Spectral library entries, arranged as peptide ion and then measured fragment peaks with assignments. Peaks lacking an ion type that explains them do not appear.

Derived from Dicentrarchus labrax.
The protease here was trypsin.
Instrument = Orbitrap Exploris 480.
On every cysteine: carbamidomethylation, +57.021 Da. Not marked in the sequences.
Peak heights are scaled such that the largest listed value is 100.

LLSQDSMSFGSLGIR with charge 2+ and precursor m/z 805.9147
120.081 73 immonium F
175.119 46 y1
199.180 92 a2
201.124 15 LS internal
216.097 39 SQ internal
227.176 50 b2
240.134 41 GSL-H2O internal
244.094 17 QD internal
258.146 10 GSL internal
314.207 14 b3
331.124 30 SQD internal
345.223 20 y3
602.362 52 y6
836.461 100 y8
967.502 43 y9
1054.535 82 y10
1151.553 12 y11-H2O
1169.563 95 y11
1280.597 11 y12-NH3
1297.615 24 y12
1384.653 83 y13
ID confidence: 0.99

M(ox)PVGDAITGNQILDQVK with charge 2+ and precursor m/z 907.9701
129.102 17 y1-H2O
130.086 9 y1-NH3
147.113 22 y1
169.133 8 PV-CO internal
181.097 24 b2-CH4SO
197.128 7 PV internal
199.180 24 IL-CO internal
217.101 13 a2
227.175 43 IL internal
244.093 8 DQ internal
245.095 43 b2
246.181 15 y2
280.166 24 b3-CH4SO
326.153 8 b3-H2O
337.188 8 b4-CH4SO
344.164 47 b3
369.176 14 PVGD internal
374.240 14 y3
401.183 10 b4
440.212 9 PVGDA internal
452.213 11 b5-CH4SO
489.267 31 y4
516.212 10 b5
523.251 14 b6-CH4SO
553.300 7 PVGDAI internal
587.248 17 b6
602.351 28 y5
636.336 14 b7-CH4SO
700.333 14 b7
715.433 13 y6
834.454 11 y16(2+)
875.973 35 precursor-CH4SO(2+)
898.965 11 precursor-H2O(2+)
899.460 15 precursor-NH3(2+)
957.534 9 y8
1014.559 43 y9
1098.572 8 y10-NH3
1100.509 6 b11
1115.606 100 y10
1228.694 33 y11
1299.729 27 y12
1414.758 16 y13
1471.776 67 y14
1570.844 16 y15
ID confidence: 0.99

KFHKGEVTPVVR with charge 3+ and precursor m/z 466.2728
175.119 30 y1
235.658 38 y4(2+)
274.189 8 y2
364.199 7 b6(2+)
373.260 12 y3
413.229 10 b3
413.732 10 b7(2+)
460.601 8 precursor-NH3(3+)
464.256 9 b8(2+)
470.308 100 y4
561.323 11 y10(2+)
571.359 23 y5
634.859 9 y11(2+)
635.357 9 y11(2+) isotope
670.425 8 y6
856.490 18 y8
984.582 9 y9
ID confidence: 0.99

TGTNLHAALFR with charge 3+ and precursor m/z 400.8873
120.081 99 immonium F
131.081 100 a2
141.065 8 b2-H2O
158.092 8 y1-NH3
159.076 48 b2
175.118 48 y1
209.103 5 HA internal
216.097 14 TN internal
251.149 5 LH internal
255.108 12 GTN-H2O internal
273.119 9 GTN internal
305.160 5 y2-NH3
322.186 10 y2
357.705 37 y6(2+)
414.246 8 y7(2+)
435.270 8 y3
462.756 5 y8-NH3(2+)
471.267 7 y8(2+)
505.255 4 b10-NH3(2+)
506.308 32 y4
521.792 13 y9(2+)
541.299 19 y10-H2O(2+)
550.303 28 y10(2+)
577.345 66 y5
714.403 53 y6
827.486 10 y7
941.530 4 y8
ID confidence: 0.99

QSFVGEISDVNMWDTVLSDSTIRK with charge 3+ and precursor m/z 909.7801
120.081 100 immonium F
129.102 25 y1-H2O
159.092 32 immonium W
188.103 12 a2
198.087 13 b2-H2O
199.072 10 b2-NH3
201.123 11 IS internal
216.097 35 b2
235.107 9 SF internal
345.156 23 b3-H2O
363.166 36 b3
444.227 9 b4-H2O
445.209 17 b4-NH3
502.229 17 b5-NH3
604.377 22 y5
719.404 13 y6
806.437 42 y7
919.523 55 y8
945.423 11 b9-H2O
983.982 26 y17(2+)
1018.598 18 y9
1040.529 15 y18(2+)
1096.528 12 y19-NH3(2+)
1119.640 29 y10
1133.557 31 y20(2+)
1158.556 9 b11-H2O
1234.666 39 y11
1289.595 9 b12-H2O
1420.745 36 y12
1551.779 12 y13
1665.841 20 y14
ID confidence: 0.99

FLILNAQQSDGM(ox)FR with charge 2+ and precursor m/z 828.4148
120.081 71 immonium F
175.119 29 y1
233.164 62 a2
261.160 100 b2
374.244 31 b3
526.248 13 y4
856.365 20 y7
920.427 17 y8-CH4SO
984.414 22 y8
991.465 30 y9-CH4SO
1055.455 26 y9
1105.500 29 y10-CH4SO
1169.499 29 y10
1218.586 23 y11-CH4SO
1282.591 24 y11
ID confidence: 0.99